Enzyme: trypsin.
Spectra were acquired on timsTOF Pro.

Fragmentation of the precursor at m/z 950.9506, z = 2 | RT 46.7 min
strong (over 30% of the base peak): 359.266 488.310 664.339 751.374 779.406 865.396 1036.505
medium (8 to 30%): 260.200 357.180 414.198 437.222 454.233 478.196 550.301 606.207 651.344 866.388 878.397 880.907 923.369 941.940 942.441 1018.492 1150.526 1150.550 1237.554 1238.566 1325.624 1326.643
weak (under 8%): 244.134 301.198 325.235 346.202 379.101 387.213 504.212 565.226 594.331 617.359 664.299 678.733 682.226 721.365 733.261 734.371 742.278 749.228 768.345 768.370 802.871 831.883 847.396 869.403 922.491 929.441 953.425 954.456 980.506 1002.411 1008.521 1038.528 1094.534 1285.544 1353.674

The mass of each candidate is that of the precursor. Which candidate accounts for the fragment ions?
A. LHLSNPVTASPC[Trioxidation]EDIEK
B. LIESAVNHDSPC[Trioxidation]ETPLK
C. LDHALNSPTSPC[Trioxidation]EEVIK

Answer: C, LDHALNSPTSPC[Trioxidation]EEVIK.

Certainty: probable, 90%
Assigned peaks: y2+ (260.200) | y3+ (359.266) | b4+ (437.222) | y4+ (488.310) | b5+ (550.301) | PC[Trioxidation]EEV internal (606.207) | y5+ (617.359) | b6+ (664.339) | b7+ (751.374) | y6+ (768.345) | y14++ (768.370) | y7-H2O+ (847.396) | y7+ (865.396) | precursor-H2O++ (941.940) | precursor-NH3++ (942.441) | b10-H2O+ (1018.492) | b10+ (1036.505) | y10+ (1150.526) | y11+ (1237.554) | y11+ iso1 (1238.566)